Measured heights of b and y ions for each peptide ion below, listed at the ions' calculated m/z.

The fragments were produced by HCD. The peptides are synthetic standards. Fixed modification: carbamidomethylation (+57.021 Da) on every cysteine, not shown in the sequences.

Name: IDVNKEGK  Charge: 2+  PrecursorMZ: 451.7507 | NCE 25
147.113 70 y1
204.134 20 y2
229.118 33 b2
337.695 38 y6(2+)
395.209 34 y7(2+)
575.315 38 y5
674.383 84 y6
789.410 100 y7

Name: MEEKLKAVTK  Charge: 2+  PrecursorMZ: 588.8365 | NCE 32
147.113 76 y1
248.160 89 y2
261.090 100 b2
347.229 22 y3
390.133 33 b3
394.274 12 y7(2+)
418.266 44 y4
458.795 93 y8(2+)
518.228 17 b4
523.316 57 y9(2+)
546.361 46 y5
631.312 39 b5
659.445 76 y6
759.407 9 b6
787.540 50 y7
830.444 30 b7
916.583 95 y8
929.512 42 b8
1030.560 22 b9
1045.625 29 y9

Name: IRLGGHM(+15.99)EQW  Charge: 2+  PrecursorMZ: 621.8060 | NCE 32
205.097 29 y1
270.192 11 b2
317.693 39 b6(2+)
333.156 13 y2
383.277 3 b3
391.211 48 b7(2+)
440.298 6 b4
455.732 78 b8(2+)
462.198 3 y3
497.319 12 b5
519.761 100 b9(2+)
565.264 3 y9(2+)
609.234 4 y4
634.378 68 b6
781.414 17 b7
910.456 31 b8
973.420 7 y8
1038.515 13 b9

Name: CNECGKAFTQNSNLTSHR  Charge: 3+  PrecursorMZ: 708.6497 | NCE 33
175.119 64 y1
275.081 55 b2
312.178 9 y2
399.210 46 y3
404.123 53 b3
407.712 8 y7(2+)
464.733 5 y8(2+)
500.258 100 y4
534.716 7 b9(2+)
564.154 7 b4
613.342 60 y5
727.385 67 y6
780.898 29 y14(2+)
814.417 79 y7
820.308 17 b7
860.913 24 y15(2+)
925.434 15 y16(2+)
928.460 89 y8
967.376 8 b8
982.456 8 y17(2+)
1056.518 26 y9
1157.566 30 y10
1304.634 9 y11
1375.671 7 y12

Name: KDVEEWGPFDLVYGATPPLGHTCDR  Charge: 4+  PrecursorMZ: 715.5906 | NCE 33
175.119 12 y1
244.129 2 b2
343.198 2 b3
373.156 2 y6(2+)
394.185 2 b6(2+)
472.240 5 b4
478.224 15 y8(2+)
526.751 100 y9(2+)
551.224 4 y4
577.275 8 y10(2+)
601.283 6 b5
602.269 6 b10(2+)
640.309 2 y17(3+)
641.304 12 y12(2+)
658.812 2 b11(2+)
688.283 4 y5
722.836 9 y13(2+)
745.305 10 y6
772.370 2 y14(2+)
787.362 9 b6
844.384 8 b7
858.389 5 y7
955.441 23 y8
1052.494 28 y9
1153.542 2 y10
1203.532 17 b10
1316.616 9 b11
1415.684 5 b12
1444.664 1 y13

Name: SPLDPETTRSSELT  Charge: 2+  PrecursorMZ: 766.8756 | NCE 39
120.066 6 y1
185.092 68 b2
233.150 4 y2
298.176 21 b3
413.203 32 b4
542.767 1 b10(2+)
560.778 1 y10(2+)
639.298 1 b6
692.357 4 y6
740.346 1 b7
793.405 5 y7
894.453 13 y8
997.495 1 b9
1023.495 7 y9
1084.527 2 b10
1120.548 100 y10
1235.575 9 y11
1300.602 1 b12
1348.659 4 y12

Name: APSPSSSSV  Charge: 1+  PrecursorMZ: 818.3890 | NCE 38
118.086 3 y1
169.097 51 b2
205.118 33 y2
256.129 47 b3
292.150 9 y3
353.182 11 b4
379.182 7 y4
440.214 8 b5
466.214 9 y5
527.246 23 b6
563.267 100 y6
614.278 5 b7
650.299 9 y7
701.310 2 b8
747.352 10 y8

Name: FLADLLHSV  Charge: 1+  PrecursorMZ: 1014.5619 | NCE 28
261.160 5 b2
332.197 3 b3
342.177 100 y3
447.224 22 b4
455.261 24 y4
560.308 35 b5
568.345 14 y5
673.392 27 b6
683.372 8 y6
754.409 10 y7
810.451 70 b7
867.493 2 y8
897.483 55 b8

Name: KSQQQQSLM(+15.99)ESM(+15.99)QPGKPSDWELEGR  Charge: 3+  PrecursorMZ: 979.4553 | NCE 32
175.119 5 y1
216.134 2 b2
232.140 11 y2
344.193 4 b3
474.267 7 y4
538.264 4 b9(2+)
544.754 3 y9(2+)
600.310 4 b5
603.310 4 y5
608.801 4 y10(2+)
637.312 5 y11(2+)
646.301 3 b11(2+)
685.839 31 y12(2+)
728.369 9 b6
789.389 26 y6
815.401 4 b7
823.386 2 y14(2+)
904.416 3 y7
928.485 11 b8
931.423 7 y16(2+)
973.459 7 b17(2+)
991.448 5 y8
1074.488 3 b19(2+)
1075.520 6 b9
1088.501 100 y9
1104.999 6 y19(2+)
1169.028 3 y20(2+)
1204.563 5 b10
1216.596 6 y10
1233.057 4 y21(2+)
1273.617 9 y11
1297.087 2 y22(2+)
1370.670 43 y12
1438.630 6 b12
1566.689 5 b13